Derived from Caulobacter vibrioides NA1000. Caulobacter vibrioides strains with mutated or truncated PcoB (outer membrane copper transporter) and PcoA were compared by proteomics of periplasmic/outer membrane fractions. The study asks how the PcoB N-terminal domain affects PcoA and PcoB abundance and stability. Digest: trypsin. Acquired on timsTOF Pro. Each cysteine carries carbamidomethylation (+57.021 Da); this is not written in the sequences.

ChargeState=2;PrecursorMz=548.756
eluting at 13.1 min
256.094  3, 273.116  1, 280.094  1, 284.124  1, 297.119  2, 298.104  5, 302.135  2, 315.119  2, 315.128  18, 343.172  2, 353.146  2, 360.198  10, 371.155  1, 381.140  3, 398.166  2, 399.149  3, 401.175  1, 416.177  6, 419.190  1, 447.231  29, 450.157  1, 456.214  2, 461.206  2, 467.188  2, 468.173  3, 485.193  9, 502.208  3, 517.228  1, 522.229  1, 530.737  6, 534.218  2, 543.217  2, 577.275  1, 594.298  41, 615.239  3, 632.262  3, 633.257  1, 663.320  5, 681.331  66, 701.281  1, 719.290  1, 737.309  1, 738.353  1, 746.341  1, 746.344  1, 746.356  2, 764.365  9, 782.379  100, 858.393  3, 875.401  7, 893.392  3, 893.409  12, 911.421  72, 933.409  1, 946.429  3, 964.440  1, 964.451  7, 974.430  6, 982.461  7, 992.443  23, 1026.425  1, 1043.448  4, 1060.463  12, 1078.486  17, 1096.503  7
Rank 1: NAETSFSGQR
Estimated probability: 99%
Molecular formula: C44H69N15O18 | Calculated mass: 1095.4945 Da | Explained intensity: 75% | Taxon: Caulobacter vibrioides | Precursor neutral mass: 1095.497 Da | Order not shown by the fragments: G8-R10
Peak labels: y3 = 360.20, y4 = 447.23, y5 = 594.30, y6 = 681.33, y7 = 782.38, y8 = 911.42, y8²⁺ = 456.21, y9 = 982.46, b3 = 315.13, b4 = 416.18, b7 = 737.31, y3-NH3 = 343.17, y5-NH3 = 577.28, y6-H2O = 663.32, y7-H2O = 764.37, y8-H2O = 893.41, y9-H2O = 964.45, b3-H2O = 297.12, b3-NH3 = 298.10, b4-H2O = 398.17, b4-NH3 = 399.15, b6-H2O = 632.26, b6-NH3 = 633.26, prec = 1096.50, int. AET-H2O = 284.12, int. AET = 302.14